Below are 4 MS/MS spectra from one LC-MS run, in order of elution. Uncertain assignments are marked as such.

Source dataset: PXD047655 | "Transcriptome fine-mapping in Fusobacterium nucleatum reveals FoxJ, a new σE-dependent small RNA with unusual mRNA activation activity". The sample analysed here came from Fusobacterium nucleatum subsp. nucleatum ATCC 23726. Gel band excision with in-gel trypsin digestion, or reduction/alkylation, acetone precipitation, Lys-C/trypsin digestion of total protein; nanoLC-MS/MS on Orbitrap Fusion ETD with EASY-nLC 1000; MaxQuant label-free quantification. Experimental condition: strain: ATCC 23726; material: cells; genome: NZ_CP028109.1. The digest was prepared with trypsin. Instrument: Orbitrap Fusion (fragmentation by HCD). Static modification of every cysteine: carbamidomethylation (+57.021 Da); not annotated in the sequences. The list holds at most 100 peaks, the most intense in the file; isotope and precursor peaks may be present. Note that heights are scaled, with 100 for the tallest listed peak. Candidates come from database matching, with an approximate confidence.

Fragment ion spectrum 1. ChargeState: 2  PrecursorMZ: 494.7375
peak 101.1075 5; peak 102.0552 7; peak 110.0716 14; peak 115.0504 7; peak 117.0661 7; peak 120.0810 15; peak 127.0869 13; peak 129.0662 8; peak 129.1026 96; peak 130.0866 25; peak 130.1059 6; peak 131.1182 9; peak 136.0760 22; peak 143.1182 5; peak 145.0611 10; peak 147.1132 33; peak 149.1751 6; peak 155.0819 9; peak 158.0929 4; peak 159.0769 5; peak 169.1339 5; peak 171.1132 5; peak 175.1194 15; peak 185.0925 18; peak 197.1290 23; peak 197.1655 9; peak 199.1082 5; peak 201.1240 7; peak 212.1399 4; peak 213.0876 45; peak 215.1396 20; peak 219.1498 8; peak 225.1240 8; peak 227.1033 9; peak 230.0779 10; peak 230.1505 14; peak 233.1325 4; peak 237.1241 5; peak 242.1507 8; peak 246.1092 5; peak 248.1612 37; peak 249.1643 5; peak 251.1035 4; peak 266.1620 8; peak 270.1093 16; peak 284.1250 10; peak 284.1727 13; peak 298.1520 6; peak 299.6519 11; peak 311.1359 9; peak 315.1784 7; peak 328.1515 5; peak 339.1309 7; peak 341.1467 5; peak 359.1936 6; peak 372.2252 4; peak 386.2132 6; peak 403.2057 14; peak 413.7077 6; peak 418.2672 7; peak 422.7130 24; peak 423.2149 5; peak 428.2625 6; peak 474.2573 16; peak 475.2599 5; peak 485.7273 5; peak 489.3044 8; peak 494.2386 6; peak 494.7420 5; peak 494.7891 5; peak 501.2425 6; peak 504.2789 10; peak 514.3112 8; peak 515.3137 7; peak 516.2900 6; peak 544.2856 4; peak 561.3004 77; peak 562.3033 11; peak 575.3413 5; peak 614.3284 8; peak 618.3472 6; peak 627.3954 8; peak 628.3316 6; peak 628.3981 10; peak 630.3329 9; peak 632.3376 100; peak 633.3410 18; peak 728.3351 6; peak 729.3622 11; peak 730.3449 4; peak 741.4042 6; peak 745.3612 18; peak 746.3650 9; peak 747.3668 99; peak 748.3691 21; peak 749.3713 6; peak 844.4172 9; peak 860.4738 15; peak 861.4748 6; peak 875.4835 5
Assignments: 504.2789 y4, 561.3004 y5, 632.3376 y6, 747.3668 y7, 844.4172 y8, 422.7130 y8^2+, 145.0611 b2, 614.3284 y6-H2O, 730.3449 y7-NH3, 413.7077 y8-H2O^2+, 339.1309 b4-H2O, 117.0661 a2, 494.7420 parent^2+, 270.1093 internal-GPN[Deamidated], 284.1250 internal-PN[Deamidated]A, 315.1784 internal-GTR, 341.1467 internal-GPN[Deamidated]A, 386.2132 internal-AGTR, 428.2625 internal-GTRI, 423.2149 y8^2+ isotope, 562.3033 y5 isotope, 633.3410 y6 isotope, 748.3691 y7 isotope, 749.3713 y7 2nd isotope
Match: SGPN[Deamidated]AGTRID
Reliability: confident, 99%
Modified residues: deamidation on N4
Theoretical neutral mass: 987.4621 Da
Bonds covered: 5 of 9
Neutral mass: 987.460 Da

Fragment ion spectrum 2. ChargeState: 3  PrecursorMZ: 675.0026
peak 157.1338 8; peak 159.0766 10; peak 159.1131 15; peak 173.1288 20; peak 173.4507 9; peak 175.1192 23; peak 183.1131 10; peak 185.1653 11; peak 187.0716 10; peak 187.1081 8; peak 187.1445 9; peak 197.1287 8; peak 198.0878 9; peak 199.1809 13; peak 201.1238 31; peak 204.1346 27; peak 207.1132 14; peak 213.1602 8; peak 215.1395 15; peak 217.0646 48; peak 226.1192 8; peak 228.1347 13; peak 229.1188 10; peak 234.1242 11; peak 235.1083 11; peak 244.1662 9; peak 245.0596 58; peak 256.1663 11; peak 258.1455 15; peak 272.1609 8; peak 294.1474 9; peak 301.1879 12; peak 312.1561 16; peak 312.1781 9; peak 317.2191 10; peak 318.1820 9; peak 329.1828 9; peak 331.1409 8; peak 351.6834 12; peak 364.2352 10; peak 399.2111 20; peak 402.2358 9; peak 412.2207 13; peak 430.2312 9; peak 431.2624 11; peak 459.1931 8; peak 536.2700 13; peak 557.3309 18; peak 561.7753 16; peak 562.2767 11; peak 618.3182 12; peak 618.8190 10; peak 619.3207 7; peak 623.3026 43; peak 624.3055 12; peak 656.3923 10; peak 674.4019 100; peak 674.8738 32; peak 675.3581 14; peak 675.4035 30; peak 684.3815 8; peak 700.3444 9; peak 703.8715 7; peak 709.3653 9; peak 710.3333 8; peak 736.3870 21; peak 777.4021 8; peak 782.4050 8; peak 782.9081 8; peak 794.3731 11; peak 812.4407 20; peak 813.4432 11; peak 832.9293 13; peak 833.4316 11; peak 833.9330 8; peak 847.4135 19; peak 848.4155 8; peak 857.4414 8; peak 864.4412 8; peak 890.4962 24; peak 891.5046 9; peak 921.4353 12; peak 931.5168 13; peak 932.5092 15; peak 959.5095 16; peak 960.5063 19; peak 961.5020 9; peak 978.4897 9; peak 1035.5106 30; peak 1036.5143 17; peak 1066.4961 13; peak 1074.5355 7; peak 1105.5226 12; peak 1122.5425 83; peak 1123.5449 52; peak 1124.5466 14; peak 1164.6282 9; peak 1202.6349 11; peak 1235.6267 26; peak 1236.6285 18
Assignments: 709.3653 y6, 1066.4961 y9, 256.1663 b3
Match: AALALNCQINNESGFDRK isolated at M+2
Reliability: likely, 65%
Neutral mass: 2021.986 Da (M+2 peak)

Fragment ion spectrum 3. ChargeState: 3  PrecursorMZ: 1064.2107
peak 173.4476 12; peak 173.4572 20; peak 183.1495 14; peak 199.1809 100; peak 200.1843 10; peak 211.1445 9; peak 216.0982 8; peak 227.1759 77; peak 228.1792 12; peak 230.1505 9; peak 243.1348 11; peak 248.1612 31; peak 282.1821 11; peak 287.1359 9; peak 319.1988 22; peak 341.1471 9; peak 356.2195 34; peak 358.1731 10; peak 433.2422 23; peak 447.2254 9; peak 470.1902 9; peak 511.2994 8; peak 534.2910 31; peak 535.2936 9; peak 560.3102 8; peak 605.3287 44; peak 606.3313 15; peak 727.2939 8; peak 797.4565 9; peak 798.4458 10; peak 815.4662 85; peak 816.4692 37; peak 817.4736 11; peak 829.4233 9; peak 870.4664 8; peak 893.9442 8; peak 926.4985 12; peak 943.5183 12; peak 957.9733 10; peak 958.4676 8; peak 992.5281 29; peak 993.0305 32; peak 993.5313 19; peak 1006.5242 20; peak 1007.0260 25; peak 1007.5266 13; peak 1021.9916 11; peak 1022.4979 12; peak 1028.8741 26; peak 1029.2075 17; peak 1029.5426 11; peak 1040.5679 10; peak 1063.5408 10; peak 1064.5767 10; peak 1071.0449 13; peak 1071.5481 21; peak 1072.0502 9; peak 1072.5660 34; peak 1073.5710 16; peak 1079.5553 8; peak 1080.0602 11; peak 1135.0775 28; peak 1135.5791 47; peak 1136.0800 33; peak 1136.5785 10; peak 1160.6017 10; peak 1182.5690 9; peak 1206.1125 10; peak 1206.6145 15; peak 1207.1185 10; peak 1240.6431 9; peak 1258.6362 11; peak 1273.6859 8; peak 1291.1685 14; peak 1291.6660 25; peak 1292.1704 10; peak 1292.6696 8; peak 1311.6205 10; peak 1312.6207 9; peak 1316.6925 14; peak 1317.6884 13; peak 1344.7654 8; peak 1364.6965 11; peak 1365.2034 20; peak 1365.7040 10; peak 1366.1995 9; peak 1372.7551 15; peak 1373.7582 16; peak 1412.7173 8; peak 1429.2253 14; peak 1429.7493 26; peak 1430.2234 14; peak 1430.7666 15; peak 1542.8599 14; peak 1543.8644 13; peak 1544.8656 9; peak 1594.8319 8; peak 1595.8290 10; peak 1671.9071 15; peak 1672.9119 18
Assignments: 248.1612 y2, 227.1759 b2, 356.2195 b3, 560.3102 b5, 1160.6017 b10, 1273.6859 b11, 1372.7551 b12, 1542.8599 b14, 1671.9071 b15, 230.1505 y2-H2O, 199.1809 a2, 1344.7654 a12, 282.1821 internal-PIA, 287.1359 internal-ATN, 447.2254 internal-LEFG, 200.1843 a2 isotope, 228.1792 b2 isotope, 1373.7582 b12 isotope, 1543.8644 b14 isotope, 1544.8656 b14 2nd isotope, 1672.9119 b15 isotope
Match: LLEFGLSEDRIVGIEAMGEEQPIATNETK isolated at M+1
Reliability: probable, 85%
Modified residues: none
Theoretical neutral mass: 3188.5911 Da
Bonds covered: 9 of 28
Neutral mass: 3189.610 Da (M+1 peak)

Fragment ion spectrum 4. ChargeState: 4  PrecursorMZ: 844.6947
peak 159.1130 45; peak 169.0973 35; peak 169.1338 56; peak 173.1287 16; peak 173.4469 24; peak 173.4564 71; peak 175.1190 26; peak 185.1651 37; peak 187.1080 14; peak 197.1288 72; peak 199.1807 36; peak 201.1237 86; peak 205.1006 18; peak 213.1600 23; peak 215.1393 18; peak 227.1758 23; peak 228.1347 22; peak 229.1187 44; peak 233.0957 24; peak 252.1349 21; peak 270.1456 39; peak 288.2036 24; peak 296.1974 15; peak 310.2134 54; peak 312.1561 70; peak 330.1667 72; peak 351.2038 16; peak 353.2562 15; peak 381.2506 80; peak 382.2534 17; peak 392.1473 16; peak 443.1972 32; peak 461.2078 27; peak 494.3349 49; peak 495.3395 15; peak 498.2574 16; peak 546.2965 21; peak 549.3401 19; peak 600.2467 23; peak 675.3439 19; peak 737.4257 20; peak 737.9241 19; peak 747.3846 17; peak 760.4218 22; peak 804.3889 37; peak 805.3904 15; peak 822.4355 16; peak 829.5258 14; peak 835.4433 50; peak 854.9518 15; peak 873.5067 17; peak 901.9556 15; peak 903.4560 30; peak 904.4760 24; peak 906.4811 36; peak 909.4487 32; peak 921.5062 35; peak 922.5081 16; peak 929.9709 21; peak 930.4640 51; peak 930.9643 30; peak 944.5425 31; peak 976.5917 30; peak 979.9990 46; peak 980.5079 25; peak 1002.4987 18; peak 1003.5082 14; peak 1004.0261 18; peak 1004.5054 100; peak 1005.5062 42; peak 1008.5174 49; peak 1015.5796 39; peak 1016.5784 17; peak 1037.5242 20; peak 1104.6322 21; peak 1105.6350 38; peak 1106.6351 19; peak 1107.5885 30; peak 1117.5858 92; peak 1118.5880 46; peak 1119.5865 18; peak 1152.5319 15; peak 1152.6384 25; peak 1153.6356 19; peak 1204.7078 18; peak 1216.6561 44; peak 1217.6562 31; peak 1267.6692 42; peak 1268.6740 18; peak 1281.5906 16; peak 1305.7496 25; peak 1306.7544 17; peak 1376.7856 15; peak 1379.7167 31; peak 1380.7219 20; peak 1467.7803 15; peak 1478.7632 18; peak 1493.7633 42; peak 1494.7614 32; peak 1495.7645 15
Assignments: 546.2965 y4, 675.3439 y5, 804.3889 y6, 903.4560 y7, 1004.5054 y8, 1117.5858 y9, 1216.6561 y10, 1379.7167 y11, 1493.7633 y12, 747.3846 y12^2+, 1004.0261 y17^2+, 187.1080 b2, 169.0973 b2-H2O, 549.3401 b6-H2O, 159.1130 a2, 296.1974 internal-VPV, 310.2134 internal-PVI, 312.1561 internal-EVT-H2O, 330.1667 internal-EVT, 381.2506 internal-PVIA, 494.3349 internal-PVIAL, 382.2534 internal-PVIA isotope, 495.3395 internal-PVIAL isotope, 805.3904 y6 isotope, 1005.5062 y8 isotope, 1118.5880 y9 isotope, 1119.5865 y9 2nd isotope, 1217.6562 y10 isotope, 1380.7219 y11 isotope, 1494.7614 y12 isotope, 1495.7645 y12 2nd isotope
Match: SVPVIALPTTCGTAAEVTINYVITVEEENRK isolated at M+1
Reliability: probable, 90%
Modified residues: only the fixed ones
Theoretical neutral mass: 3373.7439 Da
Bonds covered: 11 of 30
Neutral mass: 3374.750 Da (M+1 peak)